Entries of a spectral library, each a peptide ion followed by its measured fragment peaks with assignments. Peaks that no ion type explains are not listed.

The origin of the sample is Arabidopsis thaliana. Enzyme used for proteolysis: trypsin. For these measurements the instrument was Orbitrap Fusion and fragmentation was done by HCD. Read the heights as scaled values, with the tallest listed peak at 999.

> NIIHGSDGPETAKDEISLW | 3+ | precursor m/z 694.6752
- <p m="110.071" h="70"/> <H immonium>
- <p m="159.091" h="350"/> <W immonium>
- <p m="200.139" h="233"/> <a2>
- <p m="201.123" h="72"/> <internal-IS>
- <p m="205.097" h="999"/> <y1>
- <p m="228.134" h="135"/> <b2>
- <p m="245.078" h="92"/> <internal-DE>
- <p m="318.180" h="193"/> <y2>
- <p m="478.277" h="167"/> <b4>
- <p m="535.299" h="131"/> <b5>
- <p m="737.355" h="212"/> <b7>
- <p m="782.869" h="232"/> <b15^2+>
- <p m="1020.476" h="244"/> <b10>
- <p m="1121.528" h="164"/> <b11>
- <p m="1174.553" h="171"/> <b12-H2O>
- <p m="1192.558" h="420"/> <b12>
Confidence: 99%

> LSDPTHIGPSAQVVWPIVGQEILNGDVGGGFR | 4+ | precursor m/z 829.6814
- <p m="120.081" h="114"/> <F immonium>
- <p m="159.091" h="395"/> <W immonium>
- <p m="175.118" h="116"/> <y1>
- <p m="183.149" h="316"/> <internal-PI-CO>
- <p m="186.088" h="151"/> <internal-GQ>
- <p m="211.144" h="457"/> <internal-PI>
- <p m="228.134" h="115"/> <internal-QV>
- <p m="298.139" h="117"/> <b3-H2O>
- <p m="310.212" h="201"/> <internal-PIV>
- <p m="315.129" h="140"/> <internal-GQE>
- <p m="397.221" h="96"/> <internal-WPI>
- <p m="414.197" h="111"/> <internal-VGQE>
- <p m="436.228" h="131"/> <y4>
- <p m="493.252" h="540"/> <y5>
- <p m="496.291" h="119"/> <internal-VWPI>
- <p m="592.321" h="628"/> <y6>
- <p m="602.804" h="272"/> <b12^2+>
- <p m="651.312" h="117"/> <b6>
- <p m="652.333" h="391"/> <b13^2+>
- <p m="701.869" h="159"/> <b14^2+>
- <p m="707.344" h="158"/> <y7>
- <p m="764.375" h="734"/> <y8>
- <p m="794.916" h="106"/> <b15^2+>
- <p m="795.413" h="200"/> <b15^2+ isotope>
- <p m="821.424" h="98"/> <b8>
- <p m="843.430" h="123"/> <b16^2+>
- <p m="855.961" h="93"/> <y17-NH3^2+>
- <p m="861.386" h="188"/> <y9-NH3>
- <p m="864.462" h="107"/> <y17^2+>
- <p m="864.961" h="189"/> <y17^2+ isotope>
- <p m="878.412" h="999"/> <y9>
- <p m="974.476" h="166"/> <y10-NH3>
- <p m="991.495" h="711"/> <y10>
- <p m="1076.535" h="119"/> <b11>
- <p m="1104.586" h="303"/> <y11>
- <p m="1204.600" h="178"/> <b12>
- <p m="1205.596" h="225"/> <b12 isotope>
- <p m="1233.609" h="154"/> <y12>
- <p m="1303.673" h="196"/> <b13>
- <p m="1402.727" h="343"/> <b14>
- <p m="1403.734" h="364"/> <b27-NH3^2+>
- <p m="1418.713" h="178"/> <y14>
- <p m="1419.705" h="245"/> <y14 isotope>
- <p m="1517.761" h="101"/> <y15>
- <p m="1588.810" h="164"/> <b15>
- <p m="1589.804" h="198"/> <b15 isotope>
Confidence: 99%

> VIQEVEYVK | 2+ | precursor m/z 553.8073
- <p m="84.045" h="75"/> <E-H2O immonium>
- <p m="84.082" h="28"/> <K-NH3 immonium>
- <p m="86.097" h="576"/> <L/I immonium>
- <p m="101.072" h="124"/> <Q immonium>
- <p m="129.104" h="48"/> <y1-H2O>
- <p m="130.088" h="56"/> <y1-NH3>
- <p m="136.078" h="44"/> <Y immonium>
- <p m="147.115" h="141"/> <y1>
- <p m="185.168" h="999"/> <a2>
- <p m="201.127" h="17"/> <internal-EV-CO>
- <p m="213.163" h="197"/> <b2>
- <p m="229.122" h="75"/> <internal-EV>
- <p m="230.117" h="24"/> <internal-QE-CO>
- <p m="240.102" h="26"/> <internal-QE-H2O>
- <p m="242.154" h="56"/> <internal-IQ>
- <p m="246.185" h="102"/> <y2>
- <p m="258.112" h="85"/> <internal-QE>
- <p m="293.118" h="43"/> <internal-EY>
- <p m="319.188" h="20"/> <y5^2+>
- <p m="339.172" h="22"/> <internal-QEV-H2O>
- <p m="340.156" h="100"/> <internal-EVE-H2O>
- <p m="341.224" h="41"/> <b3>
- <p m="357.183" h="59"/> <internal-QEV>
- <p m="358.167" h="51"/> <internal-EVE>
- <p m="371.199" h="17"/> <internal-IQE>
- <p m="392.188" h="70"/> <internal-VEY>
- <p m="409.252" h="189"/> <y3>
- <p m="438.734" h="282"/> <y7-H2O^2+>
- <p m="447.739" h="19"/> <y7^2+>
- <p m="470.269" h="21"/> <b4>
- <p m="486.228" h="69"/> <internal-QEVE>
- <p m="491.259" h="18"/> <internal-VEYV>
- <p m="504.282" h="25"/> <y8^2+>
- <p m="520.284" h="47"/> <y4-H2O>
- <p m="521.233" h="58"/> <internal-EVEY>
- <p m="538.297" h="195"/> <y4>
- <p m="637.367" h="206"/> <y5>
- <p m="766.411" h="318"/> <y6>
- <p m="876.461" h="107"/> <y7-H2O>
- <p m="877.446" h="329"/> <y7-NH3>
- <p m="894.472" h="545"/> <y7>
- <p m="1007.558" h="73"/> <y8>
Confidence: 99%

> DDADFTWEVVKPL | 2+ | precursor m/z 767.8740
- <p m="120.080" h="72"/> <F immonium>
- <p m="159.091" h="44"/> <W immonium>
- <p m="203.066" h="94"/> <a2>
- <p m="226.154" h="47"/> <internal-KP>
- <p m="228.170" h="104"/> <internal-VK>
- <p m="229.154" h="999"/> <y2>
- <p m="231.061" h="318"/> <b2>
- <p m="235.107" h="36"/> <internal-DF-CO>
- <p m="249.124" h="29"/> <internal-FT>
- <p m="260.139" h="25"/> <internal-TW-CO>
- <p m="263.103" h="35"/> <internal-DF>
- <p m="274.103" h="32"/> <a3>
- <p m="284.087" h="32"/> <b3-H2O>
- <p m="288.134" h="95"/> <internal-TW>
- <p m="302.098" h="155"/> <b3>
- <p m="316.129" h="123"/> <internal-WE>
- <p m="328.186" h="41"/> <internal-EVV>
- <p m="339.239" h="43"/> <y3-H2O>
- <p m="346.140" h="23"/> <internal-DFT-H2O>
- <p m="357.249" h="378"/> <y3>
- <p m="364.150" h="33"/> <internal-DFT>
- <p m="399.114" h="55"/> <b4-H2O>
- <p m="399.167" h="23"/> <internal-TWE-H2O>
- <p m="415.198" h="164"/> <internal-WEV>
- <p m="417.125" h="183"/> <b4>
- <p m="417.180" h="132"/> <internal-TWE>
- <p m="456.314" h="39"/> <y4>
- <p m="514.266" h="65"/> <internal-WEVV>
- <p m="516.246" h="127"/> <internal-TWEV>
- <p m="555.384" h="40"/> <y5>
- <p m="647.232" h="82"/> <b6-H2O>
- <p m="665.243" h="76"/> <b6>
- <p m="684.429" h="65"/> <y6>
- <p m="833.310" h="57"/> <b7-H2O>
- <p m="851.319" h="26"/> <b7>
- <p m="870.508" h="87"/> <y7>
- <p m="962.357" h="49"/> <b8-H2O>
- <p m="971.558" h="64"/> <y8>
- <p m="980.365" h="58"/> <b8>
- <p m="1061.421" h="42"/> <b9-H2O>
- <p m="1079.435" h="37"/> <b9>
- <p m="1118.623" h="49"/> <y9>
- <p m="1233.651" h="28"/> <y10>
Confidence: 99%

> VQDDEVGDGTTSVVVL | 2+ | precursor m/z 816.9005
- <p m="132.102" h="158"/> <y1>
- <p m="211.108" h="252"/> <b2-NH3>
- <p m="228.135" h="579"/> <b2>
- <p m="231.172" h="999"/> <y2>
- <p m="343.163" h="178"/> <b3>
- <p m="360.108" h="213"/> <internal-DDE>
- <p m="458.189" h="196"/> <b4>
- <p m="459.177" h="242"/> <internal-DDEV>
- <p m="587.234" h="433"/> <b5>
- <p m="686.305" h="440"/> <b6>
- <p m="858.348" h="144"/> <b8>
- <p m="915.373" h="140"/> <b9>
- <p m="998.417" h="136"/> <b10-H2O>
- <p m="999.419" h="162"/> <b10-H2O isotope>
- <p m="1016.417" h="119"/> <b10>
- <p m="1186.493" h="249"/> <b12-H2O>
- <p m="1187.490" h="476"/> <b12-NH3>
- <p m="1286.558" h="107"/> <b13-NH3>
Confidence: 99%

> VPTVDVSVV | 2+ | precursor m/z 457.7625
- <p m="118.086" h="999"/> <y1>
- <p m="217.155" h="137"/> <y2>
- <p m="280.166" h="191"/> <b3-H2O>
- <p m="298.174" h="142"/> <b3>
- <p m="397.247" h="143"/> <b4>
- <p m="413.205" h="505"/> <internal-PTVD>
- <p m="494.261" h="136"/> <b5-H2O>
- <p m="512.271" h="560"/> <b5>
- <p m="599.305" h="137"/> <internal-PTVDVS>
- <p m="680.362" h="552"/> <b7-H2O>
- <p m="698.371" h="166"/> <b7>
Confidence: 98%